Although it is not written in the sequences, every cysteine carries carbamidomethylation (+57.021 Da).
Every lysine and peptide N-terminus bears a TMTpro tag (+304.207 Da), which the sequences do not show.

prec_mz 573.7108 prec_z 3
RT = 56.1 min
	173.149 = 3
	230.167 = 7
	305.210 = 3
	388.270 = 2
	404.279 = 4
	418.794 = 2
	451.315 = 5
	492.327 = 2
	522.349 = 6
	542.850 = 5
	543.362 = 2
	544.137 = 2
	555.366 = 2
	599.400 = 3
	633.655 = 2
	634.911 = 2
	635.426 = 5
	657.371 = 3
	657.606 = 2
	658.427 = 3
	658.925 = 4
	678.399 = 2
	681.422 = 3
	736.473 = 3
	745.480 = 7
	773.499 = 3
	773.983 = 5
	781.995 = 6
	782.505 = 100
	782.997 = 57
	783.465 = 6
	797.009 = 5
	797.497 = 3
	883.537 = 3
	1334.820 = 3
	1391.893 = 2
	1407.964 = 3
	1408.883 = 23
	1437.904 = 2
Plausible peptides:
1) VKFTLAK, probability 0.90
Monoisotopic mass: 1718.1276 Da
Precursor error: -9.9 ppm
Explained intensity: 15%
Bond coverage: 6 of 6
Neutral mass: 1718.111 Da
Residues whose order the peaks leave open: none
Ions assigned:
	173.149 = 3 = ?
	230.167 = 7 = ?
	305.210 = 3 = whole tag
	388.270 = 2 = ?
	404.279 = 4 = b1
	418.794 = 2 = b2++
	451.315 = 5 = y1
	492.327 = 2 = b3++
	522.349 = 6 = y2
	542.850 = 5 = b4++
	543.362 = 2 = ?
	544.137 = 2 = ?
	555.366 = 2 = ?
	599.400 = 3 = b5++
	633.655 = 2 = ?
	634.911 = 2 = b6++
	635.426 = 5 = ?
	657.371 = 3 = ?
	657.606 = 2 = ?
	658.427 = 3 = y6++
	658.925 = 4 = y6++ isotope
	678.399 = 2 = ?
	681.422 = 3 = ?
	736.473 = 3 = y4
	745.480 = 7 = ?
	773.499 = 3 = ?
	773.983 = 5 = ?
	781.995 = 6 = ?
	782.505 = 100 = ?
	782.997 = 57 = ?
	783.465 = 6 = ?
	797.009 = 5 = ?
	797.497 = 3 = ?
	883.537 = 3 = y5
	1334.820 = 3 = ?
	1391.893 = 2 = ?
	1407.964 = 3 = ?
	1408.883 = 23 = ?
	1437.904 = 2 = ?

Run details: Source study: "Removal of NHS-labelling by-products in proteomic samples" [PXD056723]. Species listed for the study: Homo sapiens and Bos taurus. Sample conditions: strain: Expi293; material: cell line tryptic peptides; treatment: Tris quench. Proteolysis: trypsin. The measurements used Orbitrap Ascend as the mass spectrometer and HCD for fragmentation.